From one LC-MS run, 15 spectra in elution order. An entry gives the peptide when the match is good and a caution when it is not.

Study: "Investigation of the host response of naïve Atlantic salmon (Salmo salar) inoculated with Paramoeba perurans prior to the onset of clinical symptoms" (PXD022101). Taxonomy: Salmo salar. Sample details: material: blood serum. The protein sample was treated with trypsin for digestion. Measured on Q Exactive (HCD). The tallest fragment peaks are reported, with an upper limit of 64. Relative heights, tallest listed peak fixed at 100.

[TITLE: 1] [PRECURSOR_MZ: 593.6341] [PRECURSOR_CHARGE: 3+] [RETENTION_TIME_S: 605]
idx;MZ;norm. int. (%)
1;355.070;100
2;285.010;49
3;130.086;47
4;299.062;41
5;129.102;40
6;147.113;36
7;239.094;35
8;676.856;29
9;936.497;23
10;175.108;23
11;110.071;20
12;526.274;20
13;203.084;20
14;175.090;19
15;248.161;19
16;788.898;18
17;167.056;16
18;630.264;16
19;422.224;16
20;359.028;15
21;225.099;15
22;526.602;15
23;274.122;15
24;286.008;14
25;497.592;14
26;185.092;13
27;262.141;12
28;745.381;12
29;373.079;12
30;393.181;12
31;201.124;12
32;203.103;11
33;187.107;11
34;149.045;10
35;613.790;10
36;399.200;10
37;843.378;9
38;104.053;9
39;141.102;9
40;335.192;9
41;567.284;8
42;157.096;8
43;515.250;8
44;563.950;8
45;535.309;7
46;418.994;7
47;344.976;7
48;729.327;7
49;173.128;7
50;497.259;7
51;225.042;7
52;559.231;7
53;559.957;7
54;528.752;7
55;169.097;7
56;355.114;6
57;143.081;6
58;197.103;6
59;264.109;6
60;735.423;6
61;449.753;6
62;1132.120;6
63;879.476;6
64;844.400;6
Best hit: TTSHGSSK[Carbamidomethyl]GGSSLLSSTK
Confidence: medium
Competing matches: nothing close
Fragment matches: {"y1-NH3": 130.086, "y1-H2O": 129.102, "y1": 147.113, "y14++": 676.856, "y10": 936.497, "a2": 175.108, "imm H": 110.071, "y2": 248.161, "y16++": 788.898, "y4": 422.224, "b2-H2O": 185.092, "a3": 262.141, "y15++": 745.381, "b2": 203.103, "b13-H2O++": 613.790, "y3": 335.192, "y5": 535.309, "y15+++": 497.259, "y7": 735.423, "y9": 879.476}

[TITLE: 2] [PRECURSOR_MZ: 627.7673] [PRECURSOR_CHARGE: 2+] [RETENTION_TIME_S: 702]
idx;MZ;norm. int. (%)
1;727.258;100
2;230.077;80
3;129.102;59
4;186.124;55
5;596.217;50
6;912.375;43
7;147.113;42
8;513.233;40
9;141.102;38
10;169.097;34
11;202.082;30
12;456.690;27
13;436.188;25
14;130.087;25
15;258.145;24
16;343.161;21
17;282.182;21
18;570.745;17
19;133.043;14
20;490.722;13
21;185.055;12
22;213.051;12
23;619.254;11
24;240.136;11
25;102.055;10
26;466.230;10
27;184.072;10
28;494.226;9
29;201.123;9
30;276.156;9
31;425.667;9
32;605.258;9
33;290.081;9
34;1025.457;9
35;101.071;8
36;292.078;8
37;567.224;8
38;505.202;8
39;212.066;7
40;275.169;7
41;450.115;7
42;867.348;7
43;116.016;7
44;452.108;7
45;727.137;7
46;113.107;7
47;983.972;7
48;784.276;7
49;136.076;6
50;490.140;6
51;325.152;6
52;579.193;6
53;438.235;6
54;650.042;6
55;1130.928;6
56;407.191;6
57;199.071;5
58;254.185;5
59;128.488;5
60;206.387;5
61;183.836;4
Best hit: NDLK[Carbamidomethyl]MC[Carbamidomethyl]C[Carbamidomethyl]EK
Confidence: medium
Competing matches: nothing close
Fragment matches: {"y5": 727.258, "b2": 230.077, "y1-H2O": 129.102, "y4": 596.217, "y6": 912.375, "y1": 147.113, "y7++": 513.233, "a2": 202.082, "y6++": 456.690, "y3": 436.188, "y1-NH3": 130.087, "y2-H2O": 258.145, "b3": 343.161, "y8++": 570.745, "imm C(cam)": 133.043, "b2-NH3": 213.051, "parent-NH3++": 619.254, "imm E": 102.055, "y2": 276.156, "int. C[Carbamidomethyl]E": 290.081, "y7": 1025.457, "int. MC[Carbamidomethyl]": 292.078, "b2-H2O": 212.066, "int. C[Carbamidomethyl]C[Carbamidomethyl]E": 450.115, "int. MC[Carbamidomethyl]C[Carbamidomethyl]": 452.108, "b3-H2O": 325.152, "y4-NH3": 579.193}

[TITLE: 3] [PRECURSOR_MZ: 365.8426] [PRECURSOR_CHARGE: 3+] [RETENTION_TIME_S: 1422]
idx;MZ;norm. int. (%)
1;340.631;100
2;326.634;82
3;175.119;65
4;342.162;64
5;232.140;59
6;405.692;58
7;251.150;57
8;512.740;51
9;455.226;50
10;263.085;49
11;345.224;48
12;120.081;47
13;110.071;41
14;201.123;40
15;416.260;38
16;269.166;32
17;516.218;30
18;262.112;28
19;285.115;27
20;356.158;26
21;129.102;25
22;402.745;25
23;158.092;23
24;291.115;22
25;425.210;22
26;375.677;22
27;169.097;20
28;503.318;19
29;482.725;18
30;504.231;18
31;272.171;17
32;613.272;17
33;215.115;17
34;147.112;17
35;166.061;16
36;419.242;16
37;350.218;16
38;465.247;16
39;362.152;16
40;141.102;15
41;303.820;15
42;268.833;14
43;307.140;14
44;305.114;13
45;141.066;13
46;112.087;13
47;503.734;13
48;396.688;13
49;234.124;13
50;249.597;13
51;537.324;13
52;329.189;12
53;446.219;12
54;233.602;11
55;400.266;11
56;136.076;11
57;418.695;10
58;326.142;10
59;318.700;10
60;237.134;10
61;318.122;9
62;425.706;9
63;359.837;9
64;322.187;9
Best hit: ADVVGAEALGR with a calcium ion in place of two protons (+37.947 Da) (unlocalised)
Confidence: fairly high
Competing matches: nothing close
Fragment matches: {"y1": 175.119, "y10+++": 342.162, "y2": 232.140, "y8++": 405.692, "y10++": 512.740, "y9++": 455.226, "y3": 345.224, "y4": 416.260, "y7++": 356.158, "y1-NH3": 158.092, "y10-NH3++": 504.231, "y2-NH3": 215.115, "y9+++": 303.820, "imm R-NH3": 112.087, "y10-H2O++": 503.734, "y8-H2O++": 396.688, "y9-H2O++": 446.219, "parent-H2O+++": 359.837}

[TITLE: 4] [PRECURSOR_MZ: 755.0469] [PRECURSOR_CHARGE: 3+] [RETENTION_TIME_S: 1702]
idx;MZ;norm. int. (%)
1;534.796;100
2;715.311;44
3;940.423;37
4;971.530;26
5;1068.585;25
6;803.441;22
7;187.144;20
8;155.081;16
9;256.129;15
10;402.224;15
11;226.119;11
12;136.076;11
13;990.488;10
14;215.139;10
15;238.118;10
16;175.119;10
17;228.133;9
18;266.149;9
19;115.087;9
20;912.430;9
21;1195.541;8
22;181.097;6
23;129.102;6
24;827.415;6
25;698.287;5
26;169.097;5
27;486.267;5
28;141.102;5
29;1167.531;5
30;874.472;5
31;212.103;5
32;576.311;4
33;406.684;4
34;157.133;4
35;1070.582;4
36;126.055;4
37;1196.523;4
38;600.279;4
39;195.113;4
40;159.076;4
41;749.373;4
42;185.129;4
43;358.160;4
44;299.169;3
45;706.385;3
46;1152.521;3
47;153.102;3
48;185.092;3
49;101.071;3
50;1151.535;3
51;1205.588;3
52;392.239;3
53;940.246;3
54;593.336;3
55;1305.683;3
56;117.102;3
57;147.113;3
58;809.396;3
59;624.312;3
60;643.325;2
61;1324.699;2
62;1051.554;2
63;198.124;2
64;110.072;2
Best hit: RTNGGNN[Deamidated]PQPGTPPAPSSPFLR
Confidence: low
Competing matches: RTN[Deamidated]GGNNPQPGTPPAPSSPFLR (very low)
Too few site-determining ions to place the modification firmly.
Fragment matches for the leading candidate: {"y10++": 534.796, "b7": 715.311, "b9": 940.423, "y9": 971.530, "y10": 1068.585, "y7": 803.441, "int. PG": 155.081, "int. PGT": 256.129, "y7++": 402.224, "int. PQ": 226.119, "int. PGT-H2O": 238.118, "y1": 175.119, "int. PPA": 266.149, "a9": 912.430, "b12": 1195.541, "b7-NH3": 698.287, "int. PA": 169.097, "y9++": 486.267, "int. PA-CO": 141.102, "y8": 874.472, "y11-H2O++": 576.311, "b8++": 406.684, "b6": 600.279, "int. PP": 195.113, "int. GT": 159.076, "parent-NH3+++": 749.373, "b7++": 358.160, "y6": 706.385, "int. PS": 185.092, "imm Q": 101.071, "y13-H2O": 1305.683, "y10-NH3": 1051.554, "int. PQ-CO": 198.124}

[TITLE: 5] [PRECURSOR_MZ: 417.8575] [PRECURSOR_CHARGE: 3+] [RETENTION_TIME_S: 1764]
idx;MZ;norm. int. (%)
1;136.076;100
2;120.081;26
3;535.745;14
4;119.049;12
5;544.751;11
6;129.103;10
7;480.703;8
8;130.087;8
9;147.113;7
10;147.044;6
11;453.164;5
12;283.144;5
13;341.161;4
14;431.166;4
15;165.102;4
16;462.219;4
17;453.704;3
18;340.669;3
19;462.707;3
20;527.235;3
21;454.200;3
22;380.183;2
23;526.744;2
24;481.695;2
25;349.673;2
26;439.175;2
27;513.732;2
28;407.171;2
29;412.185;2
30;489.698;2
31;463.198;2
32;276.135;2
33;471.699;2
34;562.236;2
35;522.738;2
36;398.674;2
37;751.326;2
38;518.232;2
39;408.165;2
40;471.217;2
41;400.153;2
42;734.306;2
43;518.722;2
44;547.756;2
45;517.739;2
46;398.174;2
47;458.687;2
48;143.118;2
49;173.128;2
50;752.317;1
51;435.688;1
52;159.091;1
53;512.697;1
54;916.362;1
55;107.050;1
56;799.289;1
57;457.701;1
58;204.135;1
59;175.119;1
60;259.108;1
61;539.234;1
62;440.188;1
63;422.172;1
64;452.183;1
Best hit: YFQDAIETVK and a calcium ion in place of two protons (+37.947 Da), position not fixed by the fragments
Confidence: very low
Competing matches: nothing close
Fragment matches: {"imm Y": 136.076, "imm F": 120.081, "y9-H2O++": 535.745, "y9++": 544.751, "y1-H2O": 129.103, "y1-NH3": 130.087, "y1": 147.113, "int. AIE[Cation:Ca]T": 453.164, "a2": 283.144, "y6-NH3++": 341.161, "y8-H2O++": 462.219, "y6-H2O++": 340.669, "y8-NH3++": 462.707, "y6++": 349.673, "parent-NH3+++": 412.185, "int. FQ": 276.135, "y7-NH3++": 398.674, "y8++": 471.217, "y7-H2O++": 398.174, "b3-NH3": 422.172}

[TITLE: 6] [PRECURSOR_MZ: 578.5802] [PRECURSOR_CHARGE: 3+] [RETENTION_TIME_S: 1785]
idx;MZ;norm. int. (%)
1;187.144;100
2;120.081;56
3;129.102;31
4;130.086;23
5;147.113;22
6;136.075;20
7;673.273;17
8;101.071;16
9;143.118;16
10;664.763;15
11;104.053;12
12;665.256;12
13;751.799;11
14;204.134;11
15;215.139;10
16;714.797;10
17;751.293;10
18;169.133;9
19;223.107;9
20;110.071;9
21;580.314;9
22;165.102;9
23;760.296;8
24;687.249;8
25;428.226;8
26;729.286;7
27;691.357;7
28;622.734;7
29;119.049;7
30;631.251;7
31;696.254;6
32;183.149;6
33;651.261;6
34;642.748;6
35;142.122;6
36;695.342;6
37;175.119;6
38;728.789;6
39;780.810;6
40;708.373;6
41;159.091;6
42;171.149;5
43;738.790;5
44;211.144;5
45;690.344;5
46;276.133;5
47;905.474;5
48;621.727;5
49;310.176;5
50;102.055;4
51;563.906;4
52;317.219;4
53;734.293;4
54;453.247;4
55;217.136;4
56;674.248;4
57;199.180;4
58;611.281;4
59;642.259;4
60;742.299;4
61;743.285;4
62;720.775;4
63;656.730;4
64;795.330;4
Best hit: none found

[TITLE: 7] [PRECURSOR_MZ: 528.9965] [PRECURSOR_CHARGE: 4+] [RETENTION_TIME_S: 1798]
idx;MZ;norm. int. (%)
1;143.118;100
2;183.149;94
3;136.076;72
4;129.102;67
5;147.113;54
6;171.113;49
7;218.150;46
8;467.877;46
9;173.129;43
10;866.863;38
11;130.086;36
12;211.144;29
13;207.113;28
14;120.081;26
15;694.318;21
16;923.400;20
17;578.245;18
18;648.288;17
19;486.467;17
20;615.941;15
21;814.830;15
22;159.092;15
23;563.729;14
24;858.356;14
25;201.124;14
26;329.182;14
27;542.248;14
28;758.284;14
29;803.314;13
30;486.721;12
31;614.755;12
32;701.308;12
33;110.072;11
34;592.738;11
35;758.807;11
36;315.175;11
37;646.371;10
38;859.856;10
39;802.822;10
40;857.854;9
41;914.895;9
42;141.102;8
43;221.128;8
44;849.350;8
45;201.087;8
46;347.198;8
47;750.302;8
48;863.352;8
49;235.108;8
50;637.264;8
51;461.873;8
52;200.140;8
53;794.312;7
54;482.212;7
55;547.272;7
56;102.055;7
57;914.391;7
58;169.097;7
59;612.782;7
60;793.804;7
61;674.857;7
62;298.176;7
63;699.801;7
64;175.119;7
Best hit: no reliable match

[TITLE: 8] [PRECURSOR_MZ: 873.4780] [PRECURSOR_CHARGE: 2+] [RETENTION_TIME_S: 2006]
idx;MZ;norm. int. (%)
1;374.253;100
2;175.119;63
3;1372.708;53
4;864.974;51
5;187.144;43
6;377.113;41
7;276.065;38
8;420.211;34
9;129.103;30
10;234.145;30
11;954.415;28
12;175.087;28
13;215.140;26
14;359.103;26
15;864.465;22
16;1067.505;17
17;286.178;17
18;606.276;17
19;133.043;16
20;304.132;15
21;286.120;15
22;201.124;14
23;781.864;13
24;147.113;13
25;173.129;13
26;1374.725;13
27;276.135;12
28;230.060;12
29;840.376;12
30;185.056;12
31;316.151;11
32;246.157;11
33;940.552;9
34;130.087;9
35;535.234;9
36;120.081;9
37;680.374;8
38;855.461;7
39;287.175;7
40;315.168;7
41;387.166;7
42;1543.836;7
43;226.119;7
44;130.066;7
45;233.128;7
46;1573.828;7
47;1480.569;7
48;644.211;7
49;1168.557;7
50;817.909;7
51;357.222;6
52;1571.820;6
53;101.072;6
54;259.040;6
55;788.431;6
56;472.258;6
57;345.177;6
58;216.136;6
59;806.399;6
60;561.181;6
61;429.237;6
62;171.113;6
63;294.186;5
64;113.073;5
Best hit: unknown

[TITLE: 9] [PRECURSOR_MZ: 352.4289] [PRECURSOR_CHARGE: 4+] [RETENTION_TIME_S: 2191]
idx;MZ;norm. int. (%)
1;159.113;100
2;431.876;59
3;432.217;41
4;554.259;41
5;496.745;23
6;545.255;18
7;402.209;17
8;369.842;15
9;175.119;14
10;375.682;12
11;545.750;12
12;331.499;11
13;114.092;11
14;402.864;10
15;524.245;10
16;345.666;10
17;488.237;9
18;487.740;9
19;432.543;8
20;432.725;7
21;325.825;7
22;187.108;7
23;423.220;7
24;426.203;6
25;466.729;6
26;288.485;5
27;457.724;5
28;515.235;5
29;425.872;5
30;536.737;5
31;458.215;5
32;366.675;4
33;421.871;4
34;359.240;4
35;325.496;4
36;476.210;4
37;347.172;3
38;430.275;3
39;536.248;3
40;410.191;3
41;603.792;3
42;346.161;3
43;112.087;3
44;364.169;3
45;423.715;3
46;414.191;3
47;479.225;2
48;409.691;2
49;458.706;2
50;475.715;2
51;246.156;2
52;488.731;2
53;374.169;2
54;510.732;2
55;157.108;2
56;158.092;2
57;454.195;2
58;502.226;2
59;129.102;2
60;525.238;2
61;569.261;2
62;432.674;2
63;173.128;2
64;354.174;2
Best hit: not identified

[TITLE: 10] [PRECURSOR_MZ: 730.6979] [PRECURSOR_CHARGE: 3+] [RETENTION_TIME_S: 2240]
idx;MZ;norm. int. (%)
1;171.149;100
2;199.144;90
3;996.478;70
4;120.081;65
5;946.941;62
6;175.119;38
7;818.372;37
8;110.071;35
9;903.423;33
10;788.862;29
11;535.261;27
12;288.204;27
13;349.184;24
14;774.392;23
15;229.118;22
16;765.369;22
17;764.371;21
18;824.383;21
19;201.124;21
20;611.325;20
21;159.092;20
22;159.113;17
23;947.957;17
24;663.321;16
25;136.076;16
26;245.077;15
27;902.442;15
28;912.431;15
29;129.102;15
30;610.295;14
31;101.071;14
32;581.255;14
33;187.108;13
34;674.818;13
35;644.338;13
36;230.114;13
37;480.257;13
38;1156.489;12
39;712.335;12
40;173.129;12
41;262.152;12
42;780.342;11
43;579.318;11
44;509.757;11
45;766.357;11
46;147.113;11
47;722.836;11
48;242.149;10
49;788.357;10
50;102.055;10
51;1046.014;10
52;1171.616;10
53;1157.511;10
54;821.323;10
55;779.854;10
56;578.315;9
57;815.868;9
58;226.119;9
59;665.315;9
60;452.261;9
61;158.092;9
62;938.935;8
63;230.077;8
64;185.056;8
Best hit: VVVSGLPDDDGVIQYGHELR with a sodium ion in place of a proton (+21.982 Da); the site is not settled
Confidence: fairly high
Competing matches: nothing close
Fragment matches: {"a2": 171.149, "b2": 199.144, "y18++": 996.478, "y17++": 946.941, "y1": 175.119, "y14++": 818.372, "imm H": 110.071, "y16++": 903.423, "y2": 288.204, "y6": 774.392, "y5": 611.325, "int. VS-CO": 159.113, "imm Y": 136.076, "y7": 902.442, "imm Q": 101.071, "int. VS": 187.108, "y12++": 712.335, "int. IQ": 242.149, "imm E": 102.055, "y19++": 1046.014, "y10": 1171.616, "y1-NH3": 158.092}

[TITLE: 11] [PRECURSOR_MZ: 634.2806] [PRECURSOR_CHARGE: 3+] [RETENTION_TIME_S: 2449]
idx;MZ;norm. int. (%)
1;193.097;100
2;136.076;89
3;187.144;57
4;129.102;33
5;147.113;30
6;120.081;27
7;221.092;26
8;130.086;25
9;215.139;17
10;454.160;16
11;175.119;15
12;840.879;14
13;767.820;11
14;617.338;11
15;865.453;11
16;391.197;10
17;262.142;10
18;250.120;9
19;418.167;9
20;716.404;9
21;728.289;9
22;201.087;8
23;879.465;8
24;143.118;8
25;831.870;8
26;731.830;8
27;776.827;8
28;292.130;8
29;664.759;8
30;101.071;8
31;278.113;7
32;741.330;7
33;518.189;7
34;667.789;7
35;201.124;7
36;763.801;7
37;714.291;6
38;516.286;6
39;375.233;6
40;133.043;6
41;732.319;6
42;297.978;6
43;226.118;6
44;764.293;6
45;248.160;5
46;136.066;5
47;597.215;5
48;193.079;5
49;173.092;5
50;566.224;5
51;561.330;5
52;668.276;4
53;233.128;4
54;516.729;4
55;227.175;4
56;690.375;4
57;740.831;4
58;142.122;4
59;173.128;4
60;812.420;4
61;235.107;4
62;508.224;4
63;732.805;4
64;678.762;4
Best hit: GYAEFSVDQASYVALDK plus a calcium ion in place of two protons (+37.947 Da), site not determined
Confidence: low
Competing matches: nothing close
Fragment matches: {"a2": 193.097, "imm Y": 136.076, "y1-H2O": 129.102, "y1": 147.113, "imm F": 120.081, "b2": 221.092, "y1-NH3": 130.086, "y15++": 840.879, "y2": 262.142, "int. AE": 201.087, "y15-H2O++": 831.870, "y13-H2O++": 731.830, "b3": 292.130, "imm Q": 101.071, "y13++ M+1": 741.330, "y13-NH3++": 732.319, "int. AE-CO": 173.092, "y6-H2O": 690.375, "y13++": 740.831, "int. YA": 235.107}

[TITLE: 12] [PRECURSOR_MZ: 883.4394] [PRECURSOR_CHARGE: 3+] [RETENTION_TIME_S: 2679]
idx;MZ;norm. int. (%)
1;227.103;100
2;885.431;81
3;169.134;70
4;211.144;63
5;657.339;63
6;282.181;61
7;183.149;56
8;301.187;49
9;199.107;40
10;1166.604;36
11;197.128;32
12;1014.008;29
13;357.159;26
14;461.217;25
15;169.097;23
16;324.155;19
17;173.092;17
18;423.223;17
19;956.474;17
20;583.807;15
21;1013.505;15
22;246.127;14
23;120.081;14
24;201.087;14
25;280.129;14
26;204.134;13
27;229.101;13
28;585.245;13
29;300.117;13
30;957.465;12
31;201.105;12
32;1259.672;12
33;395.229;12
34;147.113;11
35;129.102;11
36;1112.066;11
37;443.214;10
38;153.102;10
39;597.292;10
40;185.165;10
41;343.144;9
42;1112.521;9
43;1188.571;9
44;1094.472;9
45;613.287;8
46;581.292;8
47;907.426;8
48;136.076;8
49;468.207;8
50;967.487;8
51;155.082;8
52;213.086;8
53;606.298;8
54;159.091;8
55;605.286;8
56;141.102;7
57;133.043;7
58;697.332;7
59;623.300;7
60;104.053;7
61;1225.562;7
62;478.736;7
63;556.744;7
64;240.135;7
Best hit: EAPEPVPDSPAIVSAPLAPMPVC[Carbamidomethyl]PGK with a sodium ion in place of a proton (+21.982 Da); the site is not settled
Confidence: low
Competing matches: nothing close
Fragment matches: {"y8": 885.431, "y6": 657.339, "int. PAI": 282.181, "y3": 301.187, "y11": 1166.604, "y20++ M+1": 1014.008, "int. PVC[Carbamidomethyl]": 357.159, "y4": 461.217, "int. PEP": 324.155, "a2": 173.092, "int. PEPV": 423.223, "y9": 956.474, "y11++": 583.807, "y20++": 1013.505, "b2": 201.087, "b3-H2O": 280.129, "y2": 204.134, "y1": 147.113, "y1-H2O": 129.102, "y8++": 443.214, "b11-H2O": 1094.472, "b6-H2O": 605.286, "imm C(cam)": 133.043, "b6": 623.300, "imm M": 104.053, "b12": 1225.562, "y9++": 478.736}

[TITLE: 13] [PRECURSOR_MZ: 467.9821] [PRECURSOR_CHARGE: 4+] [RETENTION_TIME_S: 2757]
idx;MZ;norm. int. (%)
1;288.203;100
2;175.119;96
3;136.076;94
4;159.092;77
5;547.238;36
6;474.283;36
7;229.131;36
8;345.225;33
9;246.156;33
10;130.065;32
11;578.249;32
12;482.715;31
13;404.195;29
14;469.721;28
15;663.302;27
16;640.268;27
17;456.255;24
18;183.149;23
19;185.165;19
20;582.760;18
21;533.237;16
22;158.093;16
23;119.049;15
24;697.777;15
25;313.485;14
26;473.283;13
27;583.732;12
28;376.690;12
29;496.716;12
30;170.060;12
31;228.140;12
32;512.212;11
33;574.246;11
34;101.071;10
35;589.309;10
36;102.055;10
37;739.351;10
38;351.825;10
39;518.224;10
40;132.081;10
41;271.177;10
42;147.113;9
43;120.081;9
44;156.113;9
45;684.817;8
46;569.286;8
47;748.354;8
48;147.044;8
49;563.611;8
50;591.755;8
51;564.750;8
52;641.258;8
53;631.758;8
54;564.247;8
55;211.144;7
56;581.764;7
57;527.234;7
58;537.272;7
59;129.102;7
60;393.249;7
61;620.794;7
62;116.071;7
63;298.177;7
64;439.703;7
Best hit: YPLSLLEDGELGAQVAR plus a calcium ion in place of two protons (+37.947 Da), site not determined
Confidence: fairly high
Competing matches: nothing close
Fragment matches: {"y1": 175.119, "imm Y": 136.076, "y2-NH3": 229.131, "y3": 345.225, "y2": 246.156, "y9++": 469.721, "y4-NH3": 456.255, "y1-NH3": 158.093, "y4": 473.283, "imm Q": 101.071, "imm E": 102.055, "y14-H2O++": 739.351, "y10-H2O++": 518.224, "y14++": 748.354, "y11++": 591.755, "y10++": 527.234, "int. PLS": 298.177}

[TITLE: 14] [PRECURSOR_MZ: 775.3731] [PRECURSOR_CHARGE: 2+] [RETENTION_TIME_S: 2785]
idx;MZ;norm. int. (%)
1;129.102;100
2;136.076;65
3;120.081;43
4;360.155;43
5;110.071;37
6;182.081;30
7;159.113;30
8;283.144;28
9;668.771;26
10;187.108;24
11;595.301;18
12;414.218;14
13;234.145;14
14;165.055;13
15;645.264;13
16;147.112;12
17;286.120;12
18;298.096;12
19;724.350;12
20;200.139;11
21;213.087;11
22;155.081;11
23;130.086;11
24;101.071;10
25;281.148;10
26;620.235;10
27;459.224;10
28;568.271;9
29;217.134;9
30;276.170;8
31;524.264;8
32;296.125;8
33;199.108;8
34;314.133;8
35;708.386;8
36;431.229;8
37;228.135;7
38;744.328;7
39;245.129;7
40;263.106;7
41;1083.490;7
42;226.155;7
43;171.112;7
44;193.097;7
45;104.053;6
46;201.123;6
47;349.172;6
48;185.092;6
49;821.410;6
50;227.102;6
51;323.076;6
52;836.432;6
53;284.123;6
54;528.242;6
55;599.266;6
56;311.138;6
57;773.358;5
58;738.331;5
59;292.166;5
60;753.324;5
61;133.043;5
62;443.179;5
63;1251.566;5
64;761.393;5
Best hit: YFKPGMPFDVSVY
Confidence: fairly high
Competing matches: nothing close
Fragment matches: {"imm Y": 136.076, "imm F": 120.081, "int. PFD": 360.155, "y1": 182.081, "a2": 283.144, "int. KPGM": 414.218, "int. PGMPFD": 645.264, "int. PGM": 286.120, "b6": 724.350, "y2": 281.148, "int. PFDV": 459.224, "b9": 1083.490, "imm M": 104.053, "b7": 821.410, "b2": 311.138, "b11-H2O": 1251.566}

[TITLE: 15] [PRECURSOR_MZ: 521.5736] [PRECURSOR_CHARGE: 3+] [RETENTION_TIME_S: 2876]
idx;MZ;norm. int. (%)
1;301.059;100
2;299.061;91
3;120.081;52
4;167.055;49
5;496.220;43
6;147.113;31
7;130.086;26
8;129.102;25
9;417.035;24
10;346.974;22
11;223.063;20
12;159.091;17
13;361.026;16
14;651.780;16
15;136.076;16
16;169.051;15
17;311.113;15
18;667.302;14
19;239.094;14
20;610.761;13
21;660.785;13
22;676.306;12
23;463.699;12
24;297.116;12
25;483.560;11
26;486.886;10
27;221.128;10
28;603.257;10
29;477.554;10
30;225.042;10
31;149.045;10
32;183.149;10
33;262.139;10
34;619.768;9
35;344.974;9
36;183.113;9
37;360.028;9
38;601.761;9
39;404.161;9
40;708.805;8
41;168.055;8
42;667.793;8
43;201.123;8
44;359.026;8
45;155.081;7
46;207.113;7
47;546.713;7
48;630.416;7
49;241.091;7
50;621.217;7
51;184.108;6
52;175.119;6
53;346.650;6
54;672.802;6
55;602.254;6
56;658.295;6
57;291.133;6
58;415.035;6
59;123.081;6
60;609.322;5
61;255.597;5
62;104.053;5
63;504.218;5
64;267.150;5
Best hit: NPLEEVSFISFDK, carrying a calcium ion in place of two protons (+37.947 Da) at an undetermined site
Confidence: fairly high
Competing matches: nothing close
Fragment matches: {"imm F": 120.081, "y1": 147.113, "y1-NH3": 130.086, "y1-H2O": 129.102, "y11-H2O++": 667.302, "y10-H2O++": 610.761, "y11++": 676.306, "y12+++": 483.560, "y2": 262.139, "y10++": 619.768, "y11-NH3++": 667.793, "b5": 621.217, "a2": 184.108, "y5": 609.322}